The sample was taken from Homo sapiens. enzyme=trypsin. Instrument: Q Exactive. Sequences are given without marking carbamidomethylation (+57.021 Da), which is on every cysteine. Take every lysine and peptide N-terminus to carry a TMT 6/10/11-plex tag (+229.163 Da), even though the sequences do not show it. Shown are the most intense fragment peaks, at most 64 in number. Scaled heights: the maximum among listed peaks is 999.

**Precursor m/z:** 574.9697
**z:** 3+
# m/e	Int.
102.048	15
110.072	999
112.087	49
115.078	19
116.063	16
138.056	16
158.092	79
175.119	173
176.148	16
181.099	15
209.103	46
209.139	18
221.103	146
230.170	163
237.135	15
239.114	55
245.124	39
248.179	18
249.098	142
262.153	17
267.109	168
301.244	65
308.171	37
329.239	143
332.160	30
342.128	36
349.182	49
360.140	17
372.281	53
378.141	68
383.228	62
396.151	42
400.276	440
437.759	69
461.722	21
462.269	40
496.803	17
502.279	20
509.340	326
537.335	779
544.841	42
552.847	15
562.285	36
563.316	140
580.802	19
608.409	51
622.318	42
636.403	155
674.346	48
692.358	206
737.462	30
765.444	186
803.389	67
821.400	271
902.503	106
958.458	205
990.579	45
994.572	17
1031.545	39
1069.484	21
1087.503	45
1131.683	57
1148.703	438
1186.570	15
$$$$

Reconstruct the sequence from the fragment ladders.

Since the precursor at m/z 574.9697 has charge 3+, its neutral mass is 1721.887 Da.

y-ion series, C-terminus onward, starting at 19.018 (water plus a proton):
y1 175.119: +156.101 = R
y2 262.153: +87.034 = S
y3 349.182: +87.029 = S
y4 462.269: +113.087 = L/I
y5 563.316: +101.047 = T
y6 692.358: +129.042 = E
y7 821.400: +129.042 = E
y8 958.458: +137.058 = H
y9 1087.503: +129.045 = E
y10 1186.570: +99.067 = V
From the last y ion up to MH+: 536.32 = a gap of unknown composition

Starting from a proton (1.007), the b series reads from the N-terminus:
b1 329.239: +328.232 = V with the terminal +229.16
b2 400.276: +71.037 = A
b3 537.335: +137.059 = H
b4 636.403: +99.068 = V
b5 765.444: +129.041 = E
b6 902.503: +137.059 = H
b7 1031.545: +129.042 = E

Peptide matched to the spectrum: VAHVEHEETLSSR, computed mass 1721.890 Da. Note that the steps do not separate L from I.

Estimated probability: 0.99
Labelled peaks: 175.12 y1, 262.15 y2, 349.18 y3, 462.27 y4, 563.32 y5, 692.36 y6, 821.40 y7, 958.46 y8, 1087.50 y9, 1186.57 y10, 329.24 b1, 400.28 b2, 537.34 b3, 636.40 b4, 765.44 b5, 383.23 b5++, 902.50 b6, 1031.55 b7, 580.80 b8++, 158.09 y1-NH3, 245.12 y2-NH3, 332.16 y3-NH3, 674.35 y6-H2O, 803.39 y7-H2O, 1069.48 y9-H2O, 622.32 b9-H2O++, 301.24 a1, 372.28 a2, 509.34 a3, 608.41 a4, 209.10 int. AH, 209.14 int. HV-CO, 237.14 int. HV, 239.11 int. EH-CO, 249.10 int. EH-H2O, 267.11 int. EH, 308.17 int. AHV, 342.13 int. EET-H2O, 360.14 int. EET, 378.14 int. EHE-H2O, 396.15 int. EHE, 110.07 imm(H), 112.09 imm(R-NH3), 230.17 intact tag